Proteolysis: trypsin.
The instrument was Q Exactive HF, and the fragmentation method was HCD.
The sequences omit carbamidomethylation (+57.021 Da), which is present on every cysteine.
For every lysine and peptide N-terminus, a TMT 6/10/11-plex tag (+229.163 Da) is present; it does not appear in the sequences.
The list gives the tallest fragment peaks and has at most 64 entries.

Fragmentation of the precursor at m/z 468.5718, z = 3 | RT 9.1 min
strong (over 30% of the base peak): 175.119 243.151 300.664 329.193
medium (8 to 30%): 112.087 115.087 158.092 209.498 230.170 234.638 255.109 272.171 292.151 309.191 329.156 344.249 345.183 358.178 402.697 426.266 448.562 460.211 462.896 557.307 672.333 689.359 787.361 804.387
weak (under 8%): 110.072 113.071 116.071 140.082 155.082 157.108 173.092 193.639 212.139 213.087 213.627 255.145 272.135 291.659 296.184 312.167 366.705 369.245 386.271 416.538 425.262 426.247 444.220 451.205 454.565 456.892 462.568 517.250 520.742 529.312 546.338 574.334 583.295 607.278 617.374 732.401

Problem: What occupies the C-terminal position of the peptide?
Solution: Arginine (R)

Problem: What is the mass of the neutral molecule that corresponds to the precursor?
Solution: 1402.694 Da = 3 × (m/z − 1.00728).

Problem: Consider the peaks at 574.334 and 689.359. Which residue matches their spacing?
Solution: gap=115.025; residue=aspartate (D); residue mass=115.027

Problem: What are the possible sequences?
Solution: RGMDDDRGPR
Reliability: 99%
Close rivals: none close

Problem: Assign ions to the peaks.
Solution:
immonium R-NH3 112.087
internal GP 155.082
y1-H2O 157.108
y1-NH3 158.092
y1 175.119
b1²⁺ 193.639
whole tag 230.170
y4-NH3²⁺ 234.638
y4²⁺ 243.151
y2-NH3 255.145
internal DR 272.135
y2 272.171
y5-H2O²⁺ 291.659
y5-NH3²⁺ 292.151
y5²⁺ 300.664
y3-NH3 312.167
internal DRG 329.156
y3 329.193
b4²⁺ 345.183
y6²⁺ 358.178
b1 386.271
b5²⁺ 402.697
b2-NH3 426.266
b6-H2O²⁺ 451.205
b6²⁺ 460.211
prec-H2O³⁺ 462.568
prec-NH3³⁺ 462.896
a3 546.338
b3-NH3 557.307
b3 574.334
y5-NH3 583.295
b4-NH3 672.333
b4 689.359
b5-NH3 787.361
b5 804.387